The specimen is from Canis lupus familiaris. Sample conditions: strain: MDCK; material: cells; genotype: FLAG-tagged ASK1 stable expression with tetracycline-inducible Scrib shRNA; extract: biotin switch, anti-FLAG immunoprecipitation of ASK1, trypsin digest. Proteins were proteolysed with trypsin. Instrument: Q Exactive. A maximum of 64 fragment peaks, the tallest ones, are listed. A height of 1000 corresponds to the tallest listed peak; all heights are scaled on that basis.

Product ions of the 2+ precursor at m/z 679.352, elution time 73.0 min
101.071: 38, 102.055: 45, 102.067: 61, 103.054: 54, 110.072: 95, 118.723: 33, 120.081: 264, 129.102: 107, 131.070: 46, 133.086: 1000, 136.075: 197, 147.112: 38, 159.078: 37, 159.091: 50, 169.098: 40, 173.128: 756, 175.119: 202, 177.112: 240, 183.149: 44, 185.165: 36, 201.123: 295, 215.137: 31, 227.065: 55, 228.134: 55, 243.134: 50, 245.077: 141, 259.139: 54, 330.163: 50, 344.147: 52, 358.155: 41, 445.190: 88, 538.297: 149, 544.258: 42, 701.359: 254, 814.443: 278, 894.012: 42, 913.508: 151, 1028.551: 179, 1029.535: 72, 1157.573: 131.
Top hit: SLEDVLYYVTR
Probability: 0.99
Mods: none
Molecular formula: C62H96N14O20
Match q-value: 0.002
Cleavage: one end was not made by the enzyme
Order not fixed by the main ion series: S1-L2, Y8-T10
Peak identities:
102.06  Imm-E
136.08  Imm-Y
173.13  a2
175.12  y1
201.12  b2
215.14  internal LE-28
227.07  internal ED-18
243.13  internal LE
245.08  internal ED
259.14  y2-17
330.16  b3
344.15  internal EDV
445.19  b4
538.30  y4
544.26  b5
701.36  y5
814.44  y6
913.51  y7
1028.55  y8
1157.57  y9